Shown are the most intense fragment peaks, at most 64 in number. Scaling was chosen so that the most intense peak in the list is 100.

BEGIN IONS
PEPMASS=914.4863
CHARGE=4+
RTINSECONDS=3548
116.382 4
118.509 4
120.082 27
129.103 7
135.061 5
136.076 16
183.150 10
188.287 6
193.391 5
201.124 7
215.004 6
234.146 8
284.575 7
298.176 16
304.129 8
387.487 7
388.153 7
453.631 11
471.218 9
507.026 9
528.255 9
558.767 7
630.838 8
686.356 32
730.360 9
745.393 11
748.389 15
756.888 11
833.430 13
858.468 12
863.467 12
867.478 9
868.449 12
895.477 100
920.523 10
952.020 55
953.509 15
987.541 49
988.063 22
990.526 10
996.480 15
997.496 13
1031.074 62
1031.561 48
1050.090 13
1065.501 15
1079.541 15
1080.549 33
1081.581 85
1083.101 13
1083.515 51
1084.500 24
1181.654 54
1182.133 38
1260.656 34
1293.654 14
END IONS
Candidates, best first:
1) SKENNIFYSPISITSALGM(ox)VLLGAKDNTAQQISK, 90%
Modified residues: oxidation on M19
Chemical formula: C160H264N42O53S
Monoisotopic mass: 3653.8975 Da
Bonds covered: 12 of 33
Taxon: Homo sapiens
Neutral mass: 3653.916 Da
Fragment matches:
120.08 imm F
129.10 y(1)-H2O
136.08 imm Y
201.12 int. IS
234.15 y(2)
298.18 int. SPI
471.22 int. ENNI
630.84 y(12) 2+
686.36 b(6)
833.43 b(7)
858.47 y(16)-NH3 2+
895.48 y(17) 2+
952.02 y(18) 2+
987.54 y(19) 2+
990.53 y(28) 3+
996.48 b(8)
1031.07 y(20) 2+
1065.50 b(9)-H2O
1081.58 y(21) 2+
1083.52 b(9)
1181.65 y(23) 2+
1260.66 y(12)
1293.65 b(11)

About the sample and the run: Organism of origin: Homo sapiens. enzyme=trypsin. The fragments were produced by HCD.